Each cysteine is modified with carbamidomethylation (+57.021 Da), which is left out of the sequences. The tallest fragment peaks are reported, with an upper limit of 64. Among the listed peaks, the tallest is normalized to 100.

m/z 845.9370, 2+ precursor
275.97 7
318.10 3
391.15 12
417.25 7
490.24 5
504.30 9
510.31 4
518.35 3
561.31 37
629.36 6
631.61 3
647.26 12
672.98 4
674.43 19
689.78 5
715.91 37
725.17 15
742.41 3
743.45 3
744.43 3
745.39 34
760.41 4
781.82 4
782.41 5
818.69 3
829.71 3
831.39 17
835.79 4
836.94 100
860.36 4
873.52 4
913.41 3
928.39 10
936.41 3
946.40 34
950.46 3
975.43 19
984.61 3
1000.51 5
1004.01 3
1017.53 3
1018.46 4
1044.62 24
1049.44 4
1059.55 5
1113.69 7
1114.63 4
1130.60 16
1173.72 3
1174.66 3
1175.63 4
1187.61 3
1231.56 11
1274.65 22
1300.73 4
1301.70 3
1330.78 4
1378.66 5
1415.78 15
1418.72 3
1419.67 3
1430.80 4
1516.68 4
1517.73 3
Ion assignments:
391.15 y3
504.30 y4
561.31 y5
674.43 y6
745.39 y7
873.52 y9
1044.62 y11
1173.72 y12
1274.65 y13
1430.80 y15
715.91 y15(2+)
318.10 b3
417.25 b4
518.35 b5
647.26 b6
946.40 b10
1017.53 b11
1130.60 b12
1187.61 b13
1300.73 b14
1415.78 b15
629.36 b6-H2O
928.39 b10-H2O
1000.51 b11-NH3
1113.69 b12-NH3
490.24 a5
836.94 precursor-H2O(2+)
1114.63 b12-NH3 iso1
1174.66 y12 iso1
1301.70 b14 iso1
Best match: FLGVTEGNGAALGLDEK
Confidence in the match: almost certain
Modified residues: none
Formula: C74H119N19O26
Intensity explained: 72%
Backbone bonds with an ion: 12 of 16
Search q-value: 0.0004

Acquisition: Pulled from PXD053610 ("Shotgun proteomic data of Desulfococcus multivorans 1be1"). Species of origin: Desulfococcus multivorans DSM 2059. The digest was prepared with trypsin. Spectra were acquired on Bruker Daltonics amaZon series. Low-resolution MS/MS; allow 0.5 m/z on fragment masses.